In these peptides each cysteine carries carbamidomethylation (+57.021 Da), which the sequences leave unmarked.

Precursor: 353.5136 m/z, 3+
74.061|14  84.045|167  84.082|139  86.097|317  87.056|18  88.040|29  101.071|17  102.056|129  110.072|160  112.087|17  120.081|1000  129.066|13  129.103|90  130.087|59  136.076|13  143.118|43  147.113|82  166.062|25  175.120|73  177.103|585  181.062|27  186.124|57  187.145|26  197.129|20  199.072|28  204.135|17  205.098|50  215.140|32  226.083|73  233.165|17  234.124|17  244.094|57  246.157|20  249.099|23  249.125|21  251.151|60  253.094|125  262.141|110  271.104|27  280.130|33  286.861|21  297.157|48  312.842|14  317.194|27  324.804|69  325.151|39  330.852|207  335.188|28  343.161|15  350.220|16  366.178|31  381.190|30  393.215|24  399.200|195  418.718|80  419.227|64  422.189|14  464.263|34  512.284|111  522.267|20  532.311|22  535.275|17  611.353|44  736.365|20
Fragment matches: 120.081: imm(F) | 177.103: a2 | 86.097: imm(L/I) | 399.200: y3 | 84.045: imm(E-H2O) | 110.072: imm(H) | 84.082: imm(K-NH3) | 102.056: imm(E) | 253.094: int(HD) | 512.284: y4 | 262.141: y2 | 129.103: y1-H2O | 147.113: y1 | 418.718: y7-H2O++ | 226.083: int(EN-H2O) | 251.151: int(IH) | 130.087: y1-NH3 | 244.094: int(EN) | 205.098: b2 | 611.353: y5 | 325.151: int(ENV-H2O) | 464.263: int(NVIH) | 366.178: int(IHD) | 381.190: y3-H2O | 88.040: imm(D) | 87.056: imm(N) | 350.220: int(VIH) | 343.161: int(ENV) | 74.061: y1++
Possible identities:
- GFENVIHDK (confidence 99%)
Modifications: none
Elemental formula: C47H71N13O15
Theoretical neutral mass: 1057.5193 Da
Precursor mass error: -0.3 ppm
Bonds covered: 6 of 8
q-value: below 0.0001
Source protein: Nuclear autoantigen Sp-100 (SP100, P23497)
Residues: 143-151
Taxon: Homo sapiens
Precursor neutral mass: 1057.519 Da
Order taken from the database: G1-F2, E3-N4

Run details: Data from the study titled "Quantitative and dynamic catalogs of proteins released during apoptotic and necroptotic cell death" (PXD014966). The biological source of the sample is Homo sapiens. Sample details: time: 7 h; method: label-free. Protein cleavage by trypsin. Fragmentation was done with HCD.